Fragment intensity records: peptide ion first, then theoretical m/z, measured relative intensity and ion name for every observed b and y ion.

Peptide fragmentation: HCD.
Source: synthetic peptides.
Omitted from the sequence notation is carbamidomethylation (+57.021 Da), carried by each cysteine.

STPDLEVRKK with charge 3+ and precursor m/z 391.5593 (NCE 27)
147.113 (4) = y1
189.087 (17) = b2
265.692 (3) = y4++
275.208 (1) = y2
330.214 (1) = y5++
386.756 (8) = y6++
431.309 (2) = y3
444.269 (9) = y7++
492.795 (100) = y8++
513.783 (1) = b9++
530.377 (4) = y4
543.319 (1) = y9++
659.420 (5) = y5
772.504 (8) = y6
887.531 (8) = y7

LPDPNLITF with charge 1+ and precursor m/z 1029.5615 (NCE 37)
166.086 (2) = y1
211.144 (12) = b2
267.134 (9) = y2
326.171 (43) = b3
423.224 (3) = b4
537.267 (100) = b5
650.351 (31) = b6
704.398 (2) = y6
763.435 (2) = b7

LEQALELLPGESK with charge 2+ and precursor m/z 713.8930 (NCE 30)
147.113 (17) = y1
234.145 (11) = y2
243.134 (12) = b2
371.193 (21) = b3
442.230 (10) = b4
517.262 (100) = y5
555.314 (9) = b5
630.346 (31) = y6
684.356 (7) = b6
743.430 (16) = y7
872.472 (26) = y8
985.556 (24) = y9
1056.594 (19) = y10

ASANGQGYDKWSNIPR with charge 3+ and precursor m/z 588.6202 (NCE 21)
159.076 (25) = b2
230.114 (2) = b3
272.172 (8) = y2
344.156 (9) = b4
386.709 (3) = y6++
401.178 (2) = b5
450.756 (3) = y7++
499.299 (12) = y4
508.270 (3) = y8++
586.331 (17) = y5
618.312 (37) = y10++
682.341 (13) = y11++
710.852 (56) = y12++
746.844 (3) = b14++
767.873 (82) = y13++
772.410 (6) = y6
795.371 (10) = b15++
803.392 (100) = y14++
846.908 (24) = y15++

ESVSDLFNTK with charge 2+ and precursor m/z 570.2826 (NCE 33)
147.113 (7) = y1
217.082 (15) = b2
248.160 (15) = y2
311.682 (1) = y5++
316.150 (11) = b3
362.203 (32) = y3
412.711 (1) = y7++
509.272 (39) = y4
622.356 (40) = y5
737.383 (36) = y6
824.415 (100) = y7
923.483 (20) = y8
1010.515 (6) = y9

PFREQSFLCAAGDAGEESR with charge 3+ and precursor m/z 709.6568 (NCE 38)
175.119 (29) = y1
201.118 (8) = b3++
245.128 (9) = b2
262.151 (33) = y2
329.669 (9) = b5++
373.185 (21) = b6++
391.194 (20) = y3
401.230 (11) = b3
446.719 (17) = b7++
503.261 (8) = b8++
520.236 (5) = y4
530.272 (10) = b4
577.258 (35) = y5
583.277 (3) = b9++
648.295 (100) = y6
658.331 (15) = b5
745.363 (33) = b6
763.322 (17) = y7
820.343 (77) = y8
891.380 (52) = y9
892.431 (61) = b7
962.417 (32) = y10
1005.515 (32) = b8
1122.448 (18) = y11

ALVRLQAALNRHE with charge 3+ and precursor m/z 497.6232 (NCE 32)
148.060 (7) = y1
185.128 (14) = b2
220.653 (1) = b4++
277.195 (1) = b5++
278.135 (2) = y4++
284.197 (1) = b3
285.119 (5) = y2
334.677 (9) = y5++
341.224 (8) = b6++
370.196 (7) = y6++
376.742 (7) = b7++
405.714 (3) = y7++
412.261 (1) = b8++
440.298 (4) = b4
441.220 (4) = y3
469.744 (1) = y8++
553.382 (4) = b5
555.263 (29) = y4
603.875 (8) = b11++
604.336 (13) = y10++
653.871 (100) = y11++
668.347 (30) = y5
672.405 (6) = b12++
681.441 (14) = b6
710.413 (24) = y12++
739.385 (15) = y6
752.478 (15) = b7
810.422 (10) = y7
823.515 (11) = b8
936.599 (1) = b9
938.480 (1) = y8
1050.642 (1) = b10
1051.564 (1) = y9
1206.743 (1) = b11

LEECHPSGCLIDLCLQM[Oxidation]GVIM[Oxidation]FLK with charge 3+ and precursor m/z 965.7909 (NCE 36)
147.113 (50) = y1
243.134 (47) = b2
260.197 (43) = y2
407.265 (52) = y3
532.207 (8) = b4
535.705 (27) = b9++
554.301 (69) = y4
592.247 (17) = b10++
667.385 (66) = y5
669.266 (61) = b5
706.303 (41) = b12++
823.475 (66) = y7
910.372 (10) = b8
970.510 (37) = y8
1070.403 (100) = b9
1098.569 (11) = y9
1183.487 (83) = b10
1211.653 (9) = y10
1296.571 (50) = b11
1411.598 (87) = b12
1524.682 (16) = b13